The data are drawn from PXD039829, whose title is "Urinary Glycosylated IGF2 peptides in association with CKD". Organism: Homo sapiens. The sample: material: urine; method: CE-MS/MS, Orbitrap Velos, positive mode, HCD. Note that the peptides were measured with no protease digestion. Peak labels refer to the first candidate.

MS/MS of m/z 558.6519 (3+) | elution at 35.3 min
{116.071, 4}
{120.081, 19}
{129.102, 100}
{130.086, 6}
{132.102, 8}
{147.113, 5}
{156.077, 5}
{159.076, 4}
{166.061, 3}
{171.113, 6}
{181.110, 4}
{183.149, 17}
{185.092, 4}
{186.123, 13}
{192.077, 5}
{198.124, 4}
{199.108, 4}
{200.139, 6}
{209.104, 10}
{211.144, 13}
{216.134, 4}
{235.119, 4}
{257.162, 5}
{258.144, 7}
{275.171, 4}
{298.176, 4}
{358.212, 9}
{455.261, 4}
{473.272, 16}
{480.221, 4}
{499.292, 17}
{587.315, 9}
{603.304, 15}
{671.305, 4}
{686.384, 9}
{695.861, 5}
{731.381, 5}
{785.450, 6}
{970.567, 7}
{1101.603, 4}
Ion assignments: 120.081 imm F, 129.102 y1-H2O, 130.086 y1-NH3, 147.113 y1, 198.124 b2-H2O, 199.108 b2-NH3, 216.134 b2, 257.162 y2-H2O, 258.144 y2-NH3, 275.171 y2, 298.176 internal SPL, 358.212 y3-H2O, 455.261 y4-H2O, 473.272 y4, 587.315 y5, 686.384 y6, 785.450 y7, 970.567 y9, 1101.603 y10
Sequence: KSPLFMGKVVNPTQK
Estimated confidence: 99%
Mods: none
Precursor error: +0.3 ppm
Explained intensity: 59%
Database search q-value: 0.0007
Organism: Homo sapiens